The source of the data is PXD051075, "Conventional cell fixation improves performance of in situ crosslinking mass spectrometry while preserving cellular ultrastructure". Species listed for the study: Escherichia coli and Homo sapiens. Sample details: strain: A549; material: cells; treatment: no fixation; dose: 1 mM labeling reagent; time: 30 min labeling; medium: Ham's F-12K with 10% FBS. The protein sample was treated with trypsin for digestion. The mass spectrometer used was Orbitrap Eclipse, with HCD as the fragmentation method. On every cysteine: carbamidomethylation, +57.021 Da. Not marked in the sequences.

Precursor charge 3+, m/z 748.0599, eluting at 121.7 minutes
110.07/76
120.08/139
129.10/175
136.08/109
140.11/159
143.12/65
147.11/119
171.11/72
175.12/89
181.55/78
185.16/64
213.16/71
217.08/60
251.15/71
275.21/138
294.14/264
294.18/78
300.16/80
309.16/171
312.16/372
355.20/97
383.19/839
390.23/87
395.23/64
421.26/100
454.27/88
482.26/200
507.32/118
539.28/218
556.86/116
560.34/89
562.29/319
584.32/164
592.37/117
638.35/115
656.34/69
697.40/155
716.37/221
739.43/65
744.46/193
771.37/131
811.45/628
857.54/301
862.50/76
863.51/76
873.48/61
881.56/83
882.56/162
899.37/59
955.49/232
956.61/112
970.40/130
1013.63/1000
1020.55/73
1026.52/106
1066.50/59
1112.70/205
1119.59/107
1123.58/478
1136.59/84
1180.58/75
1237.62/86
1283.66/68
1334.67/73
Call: VAIHYINPPNPAK(prop)DNFTFK (fairly confident, 90%)
PTMs: propionylation on K13 | Molecular formula: C106H156N26O28 | Theoretical neutral mass: 2241.1582 Da | Explained intensity: 38% | Bonds covered: 15 of 18 | Measured neutral mass: 2241.158 Da | Order not shown by the fragments: V1-A2, I3-H4, N15-F16
Peaks accounted for: 147.11 y1 | 294.18 y2 | 395.23 y3 | 656.34 y5 | 771.37 y6 | 955.49 y7 | 1026.52 y8 | 1123.58 y9 | 562.29 y9++ | 1237.62 y10 | 1334.67 y11 | 716.37 y12++ | 171.11 b2 | 421.26 b4 | 584.32 b5 | 697.40 b6 | 811.45 b7 | 1119.59 b10 | 129.10 y1-H2O | 143.12 a2 | 309.16 int(NPP) | 110.07 immonium H | 120.08 immonium F | 136.08 immonium Y